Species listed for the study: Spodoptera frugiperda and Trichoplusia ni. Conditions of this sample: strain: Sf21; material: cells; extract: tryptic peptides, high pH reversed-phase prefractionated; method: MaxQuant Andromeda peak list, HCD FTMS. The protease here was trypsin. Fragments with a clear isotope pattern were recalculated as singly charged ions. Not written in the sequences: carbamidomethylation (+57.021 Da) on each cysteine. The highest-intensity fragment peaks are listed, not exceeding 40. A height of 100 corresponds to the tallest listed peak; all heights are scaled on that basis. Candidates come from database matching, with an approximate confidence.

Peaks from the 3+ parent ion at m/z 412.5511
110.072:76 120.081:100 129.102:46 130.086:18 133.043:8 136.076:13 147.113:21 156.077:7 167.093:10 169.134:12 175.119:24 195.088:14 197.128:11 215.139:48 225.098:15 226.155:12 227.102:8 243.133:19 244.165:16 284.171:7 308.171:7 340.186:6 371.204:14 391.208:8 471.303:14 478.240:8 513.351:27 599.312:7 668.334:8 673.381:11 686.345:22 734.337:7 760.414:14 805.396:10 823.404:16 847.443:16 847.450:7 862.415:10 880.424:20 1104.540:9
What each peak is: 110.072: immonium H | 129.102: y1-H2O | 130.086: y1-NH3 | 147.113: y1 | 167.093: int GH-CO | 195.088: int GH | 215.139: a2 | 225.098: int HS | 243.133: b2 | 284.171: y2 | 308.171: int IGH | 371.204: y3 | 599.312: y5 | 668.334: y6-H2O | 686.345: y6 | 805.396: y7-H2O | 823.404: y7 | 862.415: y8-H2O | 880.424: y8 | 1104.540: y10-H2O
Interpretation: IEIGHSLDSHK
Est. probability: 0.99
Modified residues: none
Molecular formula: C53H86N16O18
Theoretical neutral mass: 1234.6306 Da
Error: +0.7 ppm
Share of listed intensity explained: 55%
Taxon: Spodoptera frugiperda
Order not shown by the fragments: I1-E2, L7-D8